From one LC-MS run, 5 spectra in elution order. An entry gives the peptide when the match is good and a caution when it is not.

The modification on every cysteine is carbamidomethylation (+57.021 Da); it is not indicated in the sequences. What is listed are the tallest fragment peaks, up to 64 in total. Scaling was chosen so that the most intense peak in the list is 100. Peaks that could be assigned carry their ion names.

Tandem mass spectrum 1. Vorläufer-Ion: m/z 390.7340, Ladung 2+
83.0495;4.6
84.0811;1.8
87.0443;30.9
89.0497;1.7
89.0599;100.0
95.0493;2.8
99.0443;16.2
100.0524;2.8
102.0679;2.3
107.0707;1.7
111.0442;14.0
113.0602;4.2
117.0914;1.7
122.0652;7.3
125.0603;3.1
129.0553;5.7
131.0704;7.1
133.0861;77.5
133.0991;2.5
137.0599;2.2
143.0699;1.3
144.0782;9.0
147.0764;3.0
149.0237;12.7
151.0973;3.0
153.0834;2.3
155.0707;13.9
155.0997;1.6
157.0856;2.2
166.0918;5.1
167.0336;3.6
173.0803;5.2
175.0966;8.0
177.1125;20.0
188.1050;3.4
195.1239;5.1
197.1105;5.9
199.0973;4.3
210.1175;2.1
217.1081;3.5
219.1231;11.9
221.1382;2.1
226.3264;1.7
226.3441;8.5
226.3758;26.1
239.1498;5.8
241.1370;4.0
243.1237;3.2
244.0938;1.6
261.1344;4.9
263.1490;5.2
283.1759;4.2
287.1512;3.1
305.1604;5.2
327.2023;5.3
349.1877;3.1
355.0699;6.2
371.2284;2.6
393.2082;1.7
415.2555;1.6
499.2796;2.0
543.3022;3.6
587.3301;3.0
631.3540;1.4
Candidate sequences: unidentified

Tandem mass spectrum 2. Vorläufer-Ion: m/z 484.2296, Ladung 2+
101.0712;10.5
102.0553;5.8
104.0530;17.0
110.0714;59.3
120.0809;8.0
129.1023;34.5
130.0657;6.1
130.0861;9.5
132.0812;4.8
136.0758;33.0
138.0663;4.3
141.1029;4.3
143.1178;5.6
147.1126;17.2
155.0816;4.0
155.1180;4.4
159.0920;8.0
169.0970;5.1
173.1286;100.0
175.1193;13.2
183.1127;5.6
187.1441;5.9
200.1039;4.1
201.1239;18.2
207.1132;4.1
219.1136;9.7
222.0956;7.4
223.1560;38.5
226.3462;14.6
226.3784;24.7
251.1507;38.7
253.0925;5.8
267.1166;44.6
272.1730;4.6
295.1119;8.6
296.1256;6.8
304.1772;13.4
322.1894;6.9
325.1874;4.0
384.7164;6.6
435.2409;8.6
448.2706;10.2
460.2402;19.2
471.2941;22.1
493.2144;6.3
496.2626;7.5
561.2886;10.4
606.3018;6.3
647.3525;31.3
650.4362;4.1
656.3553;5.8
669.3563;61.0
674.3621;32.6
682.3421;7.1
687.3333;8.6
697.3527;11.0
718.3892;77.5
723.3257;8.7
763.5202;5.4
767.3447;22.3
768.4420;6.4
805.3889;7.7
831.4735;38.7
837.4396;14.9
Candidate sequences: no peptide assigned

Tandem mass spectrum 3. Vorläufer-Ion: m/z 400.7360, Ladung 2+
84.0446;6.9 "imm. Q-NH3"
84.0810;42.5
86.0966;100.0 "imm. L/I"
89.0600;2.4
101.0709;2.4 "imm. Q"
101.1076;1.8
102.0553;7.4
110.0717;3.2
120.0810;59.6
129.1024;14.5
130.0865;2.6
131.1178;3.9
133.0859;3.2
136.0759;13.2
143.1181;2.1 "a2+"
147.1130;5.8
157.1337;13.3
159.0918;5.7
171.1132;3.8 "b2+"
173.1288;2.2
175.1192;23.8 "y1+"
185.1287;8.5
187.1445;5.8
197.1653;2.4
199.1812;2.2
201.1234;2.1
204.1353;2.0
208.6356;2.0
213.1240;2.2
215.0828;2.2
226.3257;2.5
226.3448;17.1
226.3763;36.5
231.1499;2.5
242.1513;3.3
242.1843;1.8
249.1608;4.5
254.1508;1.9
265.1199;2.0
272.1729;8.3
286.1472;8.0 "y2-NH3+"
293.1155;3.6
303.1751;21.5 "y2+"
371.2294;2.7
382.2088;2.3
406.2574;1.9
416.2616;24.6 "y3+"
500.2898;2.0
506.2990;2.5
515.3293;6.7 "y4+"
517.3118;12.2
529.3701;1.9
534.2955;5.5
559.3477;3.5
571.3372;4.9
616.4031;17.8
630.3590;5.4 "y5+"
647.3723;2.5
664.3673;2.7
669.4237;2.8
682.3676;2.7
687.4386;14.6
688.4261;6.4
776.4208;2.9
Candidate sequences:
  LGDVIQR - 0.75
  something unlisted - 0.25

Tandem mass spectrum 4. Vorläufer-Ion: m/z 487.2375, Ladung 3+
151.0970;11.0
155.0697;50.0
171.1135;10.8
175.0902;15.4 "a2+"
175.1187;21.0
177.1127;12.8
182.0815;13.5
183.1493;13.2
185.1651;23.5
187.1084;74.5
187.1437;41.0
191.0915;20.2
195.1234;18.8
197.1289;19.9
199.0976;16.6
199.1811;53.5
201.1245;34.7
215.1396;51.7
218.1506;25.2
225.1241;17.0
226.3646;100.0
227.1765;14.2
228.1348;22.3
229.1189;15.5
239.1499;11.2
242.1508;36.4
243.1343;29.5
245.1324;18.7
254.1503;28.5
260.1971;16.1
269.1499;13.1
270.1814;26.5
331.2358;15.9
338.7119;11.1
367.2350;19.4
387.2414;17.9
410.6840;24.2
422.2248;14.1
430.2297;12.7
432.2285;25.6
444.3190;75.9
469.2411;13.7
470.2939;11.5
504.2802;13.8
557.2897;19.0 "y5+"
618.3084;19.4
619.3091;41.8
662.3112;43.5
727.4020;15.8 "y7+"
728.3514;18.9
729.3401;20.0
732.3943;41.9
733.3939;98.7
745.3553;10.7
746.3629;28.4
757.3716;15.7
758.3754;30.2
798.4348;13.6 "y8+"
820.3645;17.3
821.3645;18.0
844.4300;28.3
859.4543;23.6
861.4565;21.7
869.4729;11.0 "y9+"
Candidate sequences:
  MACEVAAGLAAMHK - 0.45
  something unlisted - 0.55

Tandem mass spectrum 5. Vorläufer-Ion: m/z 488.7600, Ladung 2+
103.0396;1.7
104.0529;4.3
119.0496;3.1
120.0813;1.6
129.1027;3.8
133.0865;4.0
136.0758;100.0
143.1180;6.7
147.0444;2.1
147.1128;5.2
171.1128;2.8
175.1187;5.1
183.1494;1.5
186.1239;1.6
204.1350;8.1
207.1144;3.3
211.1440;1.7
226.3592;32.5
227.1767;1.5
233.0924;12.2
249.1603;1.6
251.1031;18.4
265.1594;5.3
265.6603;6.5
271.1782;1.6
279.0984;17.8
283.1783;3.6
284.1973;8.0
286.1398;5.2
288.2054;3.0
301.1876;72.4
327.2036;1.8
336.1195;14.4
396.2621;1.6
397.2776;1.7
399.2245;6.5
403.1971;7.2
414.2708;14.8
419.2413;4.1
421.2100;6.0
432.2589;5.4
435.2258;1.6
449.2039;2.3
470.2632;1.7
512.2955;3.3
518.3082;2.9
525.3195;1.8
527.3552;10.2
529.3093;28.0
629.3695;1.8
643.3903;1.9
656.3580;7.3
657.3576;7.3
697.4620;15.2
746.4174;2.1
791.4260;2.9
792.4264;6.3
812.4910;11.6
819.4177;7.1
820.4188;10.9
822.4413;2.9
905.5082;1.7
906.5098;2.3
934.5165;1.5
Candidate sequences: no confident match
Part of the spectrum fits: YDGIILPGK/2 at m/z 488.28, with 147.11 [y1+]; 204.14 [y2+]; 279.10 [b2+]; 301.19 [y3+]; 336.12 [b3+]; 414.27 [y4+]; 449.20 [b4+]; 527.36 [y5+]; 697.46 [y7+]; 812.49 [y8+]

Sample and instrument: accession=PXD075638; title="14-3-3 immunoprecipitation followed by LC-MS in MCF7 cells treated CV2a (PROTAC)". Sample species: Homo sapiens. Experimental condition: strain: MCF7; material: cells; extract: pan-14-3-3 immunoprecipitation. Cleaved with trypsin. Instrument and fragmentation method: Orbitrap Exploris 480, HCD.